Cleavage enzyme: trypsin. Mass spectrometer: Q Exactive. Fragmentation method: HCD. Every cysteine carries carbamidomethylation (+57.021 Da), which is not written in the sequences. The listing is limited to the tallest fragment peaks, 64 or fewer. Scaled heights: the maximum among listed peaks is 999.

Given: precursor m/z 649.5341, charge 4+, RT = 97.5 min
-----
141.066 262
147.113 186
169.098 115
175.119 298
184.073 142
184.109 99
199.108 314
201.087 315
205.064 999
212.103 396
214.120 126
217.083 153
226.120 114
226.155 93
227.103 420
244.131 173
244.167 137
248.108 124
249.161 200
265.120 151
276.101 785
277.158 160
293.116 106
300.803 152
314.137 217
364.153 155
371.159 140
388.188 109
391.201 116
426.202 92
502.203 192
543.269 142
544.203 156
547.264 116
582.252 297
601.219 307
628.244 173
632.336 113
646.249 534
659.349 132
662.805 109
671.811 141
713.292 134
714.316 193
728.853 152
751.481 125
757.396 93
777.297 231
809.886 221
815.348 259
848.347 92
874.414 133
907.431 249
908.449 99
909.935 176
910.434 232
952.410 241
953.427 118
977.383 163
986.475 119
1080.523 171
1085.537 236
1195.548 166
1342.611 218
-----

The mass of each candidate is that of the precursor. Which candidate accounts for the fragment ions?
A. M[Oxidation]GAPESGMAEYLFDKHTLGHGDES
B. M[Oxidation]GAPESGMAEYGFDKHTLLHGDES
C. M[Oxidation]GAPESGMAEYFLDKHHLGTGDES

Result: A, M[Oxidation]GAPESGMAEYLFDKHTLGHGDES. Matched b and y ion counts: 18 for A, 10 for B and 13 for C.

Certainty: 99%
Peak annotations: 141.066: b2-CH4SO, 169.098: AP internal, 199.108: PE-CO internal, 201.087: AE internal, 205.064: b2, 212.103: b3-CH4SO, 217.083: y2-H2O, 226.120: GAP internal, 227.103: PE internal, 244.131: DK internal, 248.108: a3, 249.161: YL-CO internal, 265.120: EY-CO internal, 276.101: b3, 277.158: YL internal, 293.116: EY internal, 314.137: PES internal, 364.153: AEY internal, 371.159: PESG internal, 391.201: FDK internal, 502.203: b5, 544.203: y5, 601.219: y6, 628.244: b7-H2O, 646.249: b7, 662.805: y12-H2O^2, 671.811: y12^2, 714.316: y7, 777.297: b8, 809.886: y14^2, 815.348: y8, 848.347: b9, 874.414: y15^2, 909.935: y16^2, 910.434: y16^2 iso1, 952.410: y9, 977.383: b10, 1080.523: y10, 1195.548: y11, 1342.611: y12